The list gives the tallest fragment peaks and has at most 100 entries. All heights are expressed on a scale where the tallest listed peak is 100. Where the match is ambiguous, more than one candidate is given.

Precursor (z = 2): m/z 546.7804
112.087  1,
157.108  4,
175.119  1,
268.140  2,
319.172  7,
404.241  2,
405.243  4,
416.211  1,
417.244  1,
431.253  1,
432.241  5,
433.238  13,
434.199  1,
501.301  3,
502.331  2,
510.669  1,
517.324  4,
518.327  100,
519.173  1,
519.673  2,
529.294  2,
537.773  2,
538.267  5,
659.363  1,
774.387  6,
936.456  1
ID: RFGNLAN[Deamidated]GSR [0.90]
Modifications: deamidation on N7 | Theoretical neutral mass: 1091.5472 Da | Bonds covered: 5 of 9 | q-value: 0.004 | Measured neutral mass: 1091.546 Da | Order not shown by the fragments: F2-A6
Marked peaks: {"112.087": "imm(R-NH3)", "157.108": "y1-H2O", "175.119": "y1", "319.172": "y3", "416.211": "b8(2+)", "434.199": "y4", "537.773": "precursor-H2O(2+)", "538.267": "precursor-NH3(2+)", "659.363": "b6", "774.387": "b7", "936.456": "y9"}

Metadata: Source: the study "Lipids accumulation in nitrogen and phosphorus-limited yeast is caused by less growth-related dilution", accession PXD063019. The study's record names Yarrowia lipolytica and Rhodotorula toruloides. Experimental condition: strain: IFO0880; material: cells; method: label-free data-dependent acquisition, Orbitrap Fusion Lumos. enzyme=trypsin. These are HCD spectra.